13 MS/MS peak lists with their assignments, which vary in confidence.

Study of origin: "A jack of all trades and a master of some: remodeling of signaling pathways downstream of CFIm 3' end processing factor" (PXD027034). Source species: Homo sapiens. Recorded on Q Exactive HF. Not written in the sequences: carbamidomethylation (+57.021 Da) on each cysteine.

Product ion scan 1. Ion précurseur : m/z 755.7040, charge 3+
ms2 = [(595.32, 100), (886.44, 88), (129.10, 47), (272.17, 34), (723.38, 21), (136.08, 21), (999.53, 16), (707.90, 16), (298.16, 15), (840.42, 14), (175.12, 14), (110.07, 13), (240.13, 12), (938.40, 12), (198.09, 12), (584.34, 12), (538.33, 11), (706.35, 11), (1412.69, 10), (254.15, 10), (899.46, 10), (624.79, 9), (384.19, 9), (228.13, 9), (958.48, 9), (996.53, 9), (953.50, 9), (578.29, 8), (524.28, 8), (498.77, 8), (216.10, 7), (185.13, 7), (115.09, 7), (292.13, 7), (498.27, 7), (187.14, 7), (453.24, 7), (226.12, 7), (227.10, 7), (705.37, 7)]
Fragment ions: none
Potential peptides: no confident match

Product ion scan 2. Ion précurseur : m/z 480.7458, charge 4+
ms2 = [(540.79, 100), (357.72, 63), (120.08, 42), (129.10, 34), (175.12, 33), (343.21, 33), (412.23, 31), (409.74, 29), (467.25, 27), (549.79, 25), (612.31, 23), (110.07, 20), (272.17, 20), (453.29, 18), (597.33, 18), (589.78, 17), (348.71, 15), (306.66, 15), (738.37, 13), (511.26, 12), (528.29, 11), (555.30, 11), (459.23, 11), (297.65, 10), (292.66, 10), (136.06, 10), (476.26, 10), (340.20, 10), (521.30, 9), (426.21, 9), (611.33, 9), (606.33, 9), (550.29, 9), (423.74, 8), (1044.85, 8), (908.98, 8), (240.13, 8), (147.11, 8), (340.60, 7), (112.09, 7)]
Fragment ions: 175.12 y1 +R, 343.21 y3 +PA, 589.78 y9²⁺, 528.29 b4, 412.23 y4-H3PO4, 409.74 y7-H3PO4²⁺, 467.25 y8-H3PO4²⁺, 540.79 y9-H3PO4²⁺, 597.33 y10-H3PO4²⁺, 511.26 b4-NH3, 611.33 b5-H2O, 612.31 b5-NH3, 306.66 b5-NH3²⁺, 550.29 b9-H2O²⁺, 476.26 p-H2O⁴⁺, 110.07 imm. H, 112.09 imm. R-NH3, 120.08 imm. F
Potential peptides: {"KRENTLFDIHRS(+79.97)PAR": 0.99}
Theoretical neutral mass: 1918.9527 Da; Mass error: +0.7 ppm; From protein: ATPase family AAA domain-containing protein 2B (ATAD2B, Q9ULI0)

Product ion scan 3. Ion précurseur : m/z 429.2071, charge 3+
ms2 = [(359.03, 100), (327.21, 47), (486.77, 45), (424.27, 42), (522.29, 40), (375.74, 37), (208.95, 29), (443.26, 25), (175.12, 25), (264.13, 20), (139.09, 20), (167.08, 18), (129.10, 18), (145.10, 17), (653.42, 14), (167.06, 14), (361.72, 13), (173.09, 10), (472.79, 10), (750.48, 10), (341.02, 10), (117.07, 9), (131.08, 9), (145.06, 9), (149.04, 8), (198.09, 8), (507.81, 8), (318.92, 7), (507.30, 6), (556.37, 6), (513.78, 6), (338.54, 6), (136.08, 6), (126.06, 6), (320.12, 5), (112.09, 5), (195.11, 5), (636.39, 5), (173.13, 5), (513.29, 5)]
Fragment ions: 175.12 y1 +R, 556.37 y4 +PRK, 653.42 y5 +P, 327.21 y5²⁺, 145.06 b2 +GS, 636.39 y5-NH3, 361.72 y6-H3PO4²⁺, 443.26 y7-H3PO4²⁺, 486.77 y8-H3PO4²⁺, 522.29 y9-H3PO4²⁺, 198.09 b3-H2O, 117.07 a2, 112.09 imm. R-NH3, 136.08 imm. Y
Potential peptides: {"GSASYS(+79.97)PPRKR": 0.99}
Theoretical neutral mass: 1284.5976 Da; Mass error: +1.5 ppm; From protein: Protein POLR1D, isoform 2 (POLR1D, P0DPB5)

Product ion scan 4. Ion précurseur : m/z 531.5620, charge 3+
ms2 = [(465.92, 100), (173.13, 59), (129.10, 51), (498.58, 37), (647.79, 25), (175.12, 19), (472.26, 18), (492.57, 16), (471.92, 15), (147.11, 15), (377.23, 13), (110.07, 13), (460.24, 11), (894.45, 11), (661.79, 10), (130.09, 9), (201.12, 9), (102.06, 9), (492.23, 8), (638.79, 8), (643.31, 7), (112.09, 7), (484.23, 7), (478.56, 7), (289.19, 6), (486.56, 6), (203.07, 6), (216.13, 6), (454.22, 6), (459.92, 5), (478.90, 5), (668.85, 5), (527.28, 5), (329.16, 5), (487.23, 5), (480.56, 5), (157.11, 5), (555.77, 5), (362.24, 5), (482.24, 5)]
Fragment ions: none
Potential peptides: no reliable match

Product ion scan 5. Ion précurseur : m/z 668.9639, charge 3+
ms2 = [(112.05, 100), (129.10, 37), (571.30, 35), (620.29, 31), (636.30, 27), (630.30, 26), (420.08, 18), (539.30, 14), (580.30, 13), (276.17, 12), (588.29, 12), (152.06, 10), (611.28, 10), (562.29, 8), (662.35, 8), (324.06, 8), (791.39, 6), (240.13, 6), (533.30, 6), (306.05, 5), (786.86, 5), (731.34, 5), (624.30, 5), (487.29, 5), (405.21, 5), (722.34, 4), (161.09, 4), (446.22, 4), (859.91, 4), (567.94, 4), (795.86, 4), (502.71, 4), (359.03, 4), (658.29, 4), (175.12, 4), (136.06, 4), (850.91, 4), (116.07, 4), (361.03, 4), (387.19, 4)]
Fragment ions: 175.12 y1 +R, 276.17 y2 +T, 405.21 y3 +E, 533.30 y4 +K, 662.35 y5 +E, 791.39 y6 +E, 446.22 b4, 387.19 y3-H2O, 731.34 y12-H3PO4²⁺, 795.86 y13-H3PO4²⁺, 859.91 y14-H3PO4²⁺, 161.09 a2, 636.30 p-H3PO4³⁺
Potential peptides: {"STKEKQSS(+79.97)EEEEKETR": 0.50, "STKEKQS(+79.97)SEEEEKETR": 0.50}
From protein: Zinc transporter SLC39A7 (SLC39A7, Q92504)

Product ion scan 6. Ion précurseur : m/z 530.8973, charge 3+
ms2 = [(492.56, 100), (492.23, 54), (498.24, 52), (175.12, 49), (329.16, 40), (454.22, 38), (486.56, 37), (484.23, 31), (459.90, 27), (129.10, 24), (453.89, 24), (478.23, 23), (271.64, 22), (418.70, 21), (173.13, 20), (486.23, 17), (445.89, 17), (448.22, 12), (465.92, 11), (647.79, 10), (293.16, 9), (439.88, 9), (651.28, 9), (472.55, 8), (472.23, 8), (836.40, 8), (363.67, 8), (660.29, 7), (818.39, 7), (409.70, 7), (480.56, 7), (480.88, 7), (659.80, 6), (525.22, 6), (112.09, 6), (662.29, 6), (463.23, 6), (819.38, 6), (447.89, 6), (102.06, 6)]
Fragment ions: none
Potential peptides: no peptide assigned

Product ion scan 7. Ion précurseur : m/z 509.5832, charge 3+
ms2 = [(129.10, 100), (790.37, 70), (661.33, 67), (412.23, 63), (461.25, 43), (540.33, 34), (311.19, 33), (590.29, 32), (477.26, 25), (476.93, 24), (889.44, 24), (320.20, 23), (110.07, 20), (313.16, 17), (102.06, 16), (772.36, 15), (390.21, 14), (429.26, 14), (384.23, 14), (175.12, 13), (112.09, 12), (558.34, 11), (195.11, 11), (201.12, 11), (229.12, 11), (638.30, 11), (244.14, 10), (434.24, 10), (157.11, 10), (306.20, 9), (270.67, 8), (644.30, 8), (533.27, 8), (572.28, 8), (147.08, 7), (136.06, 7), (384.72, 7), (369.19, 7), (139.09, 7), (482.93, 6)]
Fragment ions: 147.08 y1 +Q, 390.21 y3 +SR, 461.25 y4 +A, 590.29 y5 +E, 661.33 y6 +A, 790.37 y7 +E, 889.44 y8 +V, 244.14 b2 +RS, 638.30 b5 +S(+79.97)VK, 369.19 b6²⁺ +V, 572.28 y5-H2O, 644.30 y6-NH3, 772.36 y7-H2O, 313.16 b3-H3PO4, 412.23 b4-H3PO4, 540.33 b5-H3PO4, 270.67 b5-H3PO4²⁺, 320.20 b6-H3PO4²⁺, 384.72 b7-H3PO4²⁺, 476.93 p-H3PO4³⁺, 201.12 int(VE-CO), 229.12 int(VE), 102.06 imm. E, 112.09 imm. R-NH3, 477.26 p-H3PO4³⁺ iso1
Potential peptides: {"RSS(+79.97)VKVEAEASRQ": 0.90, "RS(+79.97)SVKVEAEASRQ": 0.05}
Theoretical neutral mass: 1525.7250 Da; Mass error: +1.8 ppm; From protein: NGFI-A-binding protein 2 (NAB2, Q15742)

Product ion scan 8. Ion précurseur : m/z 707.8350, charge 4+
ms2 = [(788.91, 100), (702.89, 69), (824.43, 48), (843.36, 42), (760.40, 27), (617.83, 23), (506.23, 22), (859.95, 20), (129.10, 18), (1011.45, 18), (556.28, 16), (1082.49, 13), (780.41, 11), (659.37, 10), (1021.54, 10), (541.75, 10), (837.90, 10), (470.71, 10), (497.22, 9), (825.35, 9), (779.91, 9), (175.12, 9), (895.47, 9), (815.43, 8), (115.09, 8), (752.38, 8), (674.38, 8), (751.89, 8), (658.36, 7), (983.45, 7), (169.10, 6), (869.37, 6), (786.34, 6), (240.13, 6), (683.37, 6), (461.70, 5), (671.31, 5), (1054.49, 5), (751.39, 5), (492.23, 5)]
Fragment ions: none
Potential peptides: no reliable match

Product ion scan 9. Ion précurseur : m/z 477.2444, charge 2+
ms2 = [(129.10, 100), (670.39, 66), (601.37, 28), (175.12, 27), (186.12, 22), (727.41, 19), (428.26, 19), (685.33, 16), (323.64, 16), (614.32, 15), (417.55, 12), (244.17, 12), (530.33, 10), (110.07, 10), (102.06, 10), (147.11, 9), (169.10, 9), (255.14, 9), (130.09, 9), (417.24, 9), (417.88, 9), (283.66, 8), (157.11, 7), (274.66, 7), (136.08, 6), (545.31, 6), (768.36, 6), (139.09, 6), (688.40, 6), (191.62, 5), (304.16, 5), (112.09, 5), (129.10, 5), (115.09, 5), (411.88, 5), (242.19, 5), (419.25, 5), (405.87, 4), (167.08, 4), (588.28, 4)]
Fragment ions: 175.12 y1 +R, 304.16 y2 +E, 417.24 y3 +L, 530.33 y4 +L, 601.37 y5 +A, 768.36 y6 +S(+79.97), 186.12 b2 +GK, 157.11 y1-H2O, 670.39 y6-H3PO4, 169.10 b2-NH3, 255.14 b3-H3PO4, 428.26 p-H3PO4²⁺, 102.06 imm. E, 112.09 imm. R-NH3
Potential peptides: {"GKS(+79.97)ALLER": 0.99}
Theoretical neutral mass: 952.4743 Da; Mass error: -0.1 ppm; From protein: Trafficking protein particle complex subunit 5 (TRAPPC5, Q8IUR0)

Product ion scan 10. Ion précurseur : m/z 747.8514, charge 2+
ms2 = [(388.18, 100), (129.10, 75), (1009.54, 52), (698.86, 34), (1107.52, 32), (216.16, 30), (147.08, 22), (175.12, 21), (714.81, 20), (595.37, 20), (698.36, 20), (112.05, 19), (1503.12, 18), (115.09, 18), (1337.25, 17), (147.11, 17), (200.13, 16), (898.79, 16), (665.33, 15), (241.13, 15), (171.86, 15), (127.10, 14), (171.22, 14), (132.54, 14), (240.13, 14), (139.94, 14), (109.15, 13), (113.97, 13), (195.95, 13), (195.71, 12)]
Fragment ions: none
Potential peptides: no peptide assigned

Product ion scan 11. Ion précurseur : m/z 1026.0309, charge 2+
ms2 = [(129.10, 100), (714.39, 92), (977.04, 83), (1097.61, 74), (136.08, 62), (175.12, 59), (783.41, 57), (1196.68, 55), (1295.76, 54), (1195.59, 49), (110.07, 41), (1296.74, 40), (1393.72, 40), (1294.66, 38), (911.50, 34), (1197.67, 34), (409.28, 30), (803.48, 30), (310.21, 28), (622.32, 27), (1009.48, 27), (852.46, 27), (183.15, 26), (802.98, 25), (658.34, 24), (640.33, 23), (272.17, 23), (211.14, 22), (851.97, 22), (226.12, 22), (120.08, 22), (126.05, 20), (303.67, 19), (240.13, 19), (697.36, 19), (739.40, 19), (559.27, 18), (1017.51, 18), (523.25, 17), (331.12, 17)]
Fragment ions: 175.12 y1 +R, 714.39 y6, 1009.48 y8 +KS(+79.97), 1195.59 y10 +SV, 1294.66 y11 +V, 1393.72 y12 +V, 697.36 y12²⁺, 851.97 y15²⁺ +PLV, 559.27 b6, 658.34 b7 +V, 783.41 y7-H3PO4, 911.50 y8-H3PO4, 1097.61 y10-H3PO4, 1196.68 y11-H3PO4, 802.98 y15-H3PO4²⁺, 331.12 b4-H2O, 640.33 b7-H2O, 739.40 b8-H2O, 977.04 p-H3PO4²⁺, 1017.51 p-NH3²⁺, 183.15 int(PL-CO), 211.14 int(PL), 310.21 int(PLV), 409.28 int(PLVV), 803.48 y15-H3PO4²⁺ iso1, 852.46 y15²⁺ iso1, 1197.67 y11-H3PO4 iso1
Potential peptides: {"SSSSPLVVVSVKS(+79.97)PNQSLR": 0.99}
Theoretical neutral mass: 2050.0460 Da; Mass error: +0.6 ppm; From protein: RAD51-associated protein 1 (RAD51AP1, Q96B01)

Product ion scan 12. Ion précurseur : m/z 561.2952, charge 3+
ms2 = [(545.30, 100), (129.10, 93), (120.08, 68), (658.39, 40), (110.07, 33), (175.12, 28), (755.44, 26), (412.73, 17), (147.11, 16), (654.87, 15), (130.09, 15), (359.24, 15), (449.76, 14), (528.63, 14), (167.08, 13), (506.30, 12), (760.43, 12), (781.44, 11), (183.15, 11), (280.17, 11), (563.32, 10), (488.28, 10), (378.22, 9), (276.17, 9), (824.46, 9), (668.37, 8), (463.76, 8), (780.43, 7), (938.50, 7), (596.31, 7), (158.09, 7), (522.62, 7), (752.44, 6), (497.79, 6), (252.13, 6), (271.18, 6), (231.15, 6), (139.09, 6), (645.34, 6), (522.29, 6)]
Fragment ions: 175.12 y1 +R, 359.24 y3 +AL, 488.28 y4 +E, 545.30 y5 +G, 658.39 y6 +L, 755.44 y7 +P, 378.22 y7²⁺, 276.17 b2 +FK, 760.43 b6, 158.09 y1-NH3, 271.18 y2-NH3, 824.46 y8-H3PO4, 412.73 y8-H3PO4²⁺, 938.50 y9-H3PO4, 654.87 y12-H3PO4²⁺, 463.76 b8-H3PO4²⁺, 528.63 p-H3PO4³⁺, 120.08 imm. F
Potential peptides: {"FKKLENS(+79.97)PLGEALR": 0.99}
Theoretical neutral mass: 1680.8600 Da; Mass error: +2.2 ppm; From protein: OCIA domain-containing protein 1 (OCIAD1, Q9NX40)

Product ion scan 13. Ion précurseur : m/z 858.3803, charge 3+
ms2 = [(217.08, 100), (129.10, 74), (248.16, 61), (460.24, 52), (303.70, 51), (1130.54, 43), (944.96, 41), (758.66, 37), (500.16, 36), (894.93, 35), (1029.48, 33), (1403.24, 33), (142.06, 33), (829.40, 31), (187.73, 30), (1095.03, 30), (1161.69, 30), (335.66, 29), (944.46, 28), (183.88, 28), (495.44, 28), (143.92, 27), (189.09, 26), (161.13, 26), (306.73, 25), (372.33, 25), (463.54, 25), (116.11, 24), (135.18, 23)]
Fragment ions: none
Potential peptides: no reliable match